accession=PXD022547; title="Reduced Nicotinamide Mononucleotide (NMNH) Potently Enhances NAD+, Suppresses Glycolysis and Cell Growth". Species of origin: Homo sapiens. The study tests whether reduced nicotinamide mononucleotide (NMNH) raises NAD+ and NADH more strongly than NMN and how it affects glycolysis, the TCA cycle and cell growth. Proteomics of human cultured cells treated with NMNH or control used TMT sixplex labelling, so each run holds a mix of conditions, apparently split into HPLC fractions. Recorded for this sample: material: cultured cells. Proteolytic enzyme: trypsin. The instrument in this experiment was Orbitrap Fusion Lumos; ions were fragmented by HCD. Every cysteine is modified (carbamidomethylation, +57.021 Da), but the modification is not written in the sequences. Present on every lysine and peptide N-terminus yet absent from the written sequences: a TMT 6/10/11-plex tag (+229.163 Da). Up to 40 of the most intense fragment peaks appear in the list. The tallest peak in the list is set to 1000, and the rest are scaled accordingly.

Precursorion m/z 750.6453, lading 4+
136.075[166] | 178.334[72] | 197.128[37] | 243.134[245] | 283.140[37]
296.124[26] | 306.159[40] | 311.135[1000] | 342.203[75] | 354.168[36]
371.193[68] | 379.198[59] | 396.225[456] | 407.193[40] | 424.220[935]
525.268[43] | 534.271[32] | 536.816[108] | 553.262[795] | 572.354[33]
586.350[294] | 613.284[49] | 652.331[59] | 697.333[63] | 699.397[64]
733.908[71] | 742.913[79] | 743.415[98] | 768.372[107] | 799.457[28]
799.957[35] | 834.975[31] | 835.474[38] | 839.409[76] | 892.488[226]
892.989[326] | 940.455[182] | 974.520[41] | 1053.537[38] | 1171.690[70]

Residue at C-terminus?
It is arginine (R).

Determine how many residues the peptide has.
Number of residues: 22.

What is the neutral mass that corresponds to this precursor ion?
Mass (neutral) 2998.552 Da, computed as (m/z − 1.00728) × 4.

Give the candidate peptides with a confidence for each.
#1 EKQPMVPESLADYITAAYVEMR: firm

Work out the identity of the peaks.
b12++ isotope: 892.989
b6++: 586.350
b12++: 892.488
y8: 940.455
Imm-Y: 136.075
b5++: 536.816
y6: 768.372
b9++ isotope: 743.415
b9++: 742.913
y7: 839.409
b9-H2O++: 733.908
b6: 1171.690
b8++: 699.397
y5: 697.333
int(PESLAD): 613.284
y2: 306.159
int(TAAY): 407.193
y9: 1053.537
b11++ isotope: 835.474
b10++ isotope: 799.957
y4: 534.271
b11++: 834.975
b10++: 799.457

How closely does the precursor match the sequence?
Calc. m/z 750.6460, error -1.0 ppm.

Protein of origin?
DNA replication licensing factor MCM7 (MCM7, P33993), residues 568 to 589.

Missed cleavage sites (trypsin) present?
Missed after K2; count 1.